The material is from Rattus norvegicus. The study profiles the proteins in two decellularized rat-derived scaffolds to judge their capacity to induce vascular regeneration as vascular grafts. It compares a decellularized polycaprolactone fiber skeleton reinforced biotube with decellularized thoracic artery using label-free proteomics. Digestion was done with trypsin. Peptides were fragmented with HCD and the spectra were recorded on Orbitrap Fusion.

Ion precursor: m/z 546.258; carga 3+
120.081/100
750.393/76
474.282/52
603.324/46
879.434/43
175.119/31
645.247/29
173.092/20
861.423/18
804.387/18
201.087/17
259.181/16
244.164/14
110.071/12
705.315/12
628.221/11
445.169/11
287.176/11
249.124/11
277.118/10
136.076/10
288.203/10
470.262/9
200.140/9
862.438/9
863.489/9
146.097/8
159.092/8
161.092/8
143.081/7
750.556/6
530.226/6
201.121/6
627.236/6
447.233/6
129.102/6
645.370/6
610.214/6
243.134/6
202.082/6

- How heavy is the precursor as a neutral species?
  1635.752 Da, where the mass equals 3 times (m/z − 1.00728).

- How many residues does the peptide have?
  Residue count: 13.

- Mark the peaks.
  - 175.119: y1
- 288.203: y2
- 474.282: y3
- 603.324: y4
- 750.393: y5
- 879.434: y6
- 201.087: b2
- 645.247: b6
- 861.423: y6-H2O
- 627.236: b6-H2O
- 628.221: b6-NH3
- 173.092: a2
- 202.082: SN internal
- 243.134: LE internal
- 249.124: EF-CO internal
- 277.118: EF internal
- 445.169: SNQD internal
- 120.081: immonium F
- 159.092: immonium W

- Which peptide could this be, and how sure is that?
  AESNQDLEFEWLR
Conf.: confident, 99%
Other candidates: none found